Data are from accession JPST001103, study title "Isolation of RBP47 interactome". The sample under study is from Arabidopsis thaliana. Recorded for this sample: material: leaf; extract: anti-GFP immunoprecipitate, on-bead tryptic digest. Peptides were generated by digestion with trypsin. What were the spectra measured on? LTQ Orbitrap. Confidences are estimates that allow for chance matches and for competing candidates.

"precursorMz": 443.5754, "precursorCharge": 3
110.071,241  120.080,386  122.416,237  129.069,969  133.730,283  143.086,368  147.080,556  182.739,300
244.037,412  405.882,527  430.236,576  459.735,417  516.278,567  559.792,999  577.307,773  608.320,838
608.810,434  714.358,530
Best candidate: LPSLGFHFSPAR [very high]
Chemical formula: C63H93N17O15
Calculated monoisotopic mass: 1327.7037 Da
Matched intensity: 62%
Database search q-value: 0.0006
Observed mass: 1327.704 Da
Stretches of unproven order: G5-F6, S9-R12
Peak identities:
110.071,241 [imm(H)]  120.080,386 [imm(F)]  122.416,237 [?]  129.069,969 [?]  133.730,283 [?]  143.086,368 [?]  147.080,556 [?]  182.739,300 [?]
244.037,412 [?]  405.882,527 [y11(3+)]  430.236,576 [y4]  459.735,417 [y8(2+)]  516.278,567 [y9(2+)]  559.792,999 [y10(2+)]  577.307,773 [y5]  608.320,838 [y11(2+)]
608.810,434 [?]  714.358,530 [y6]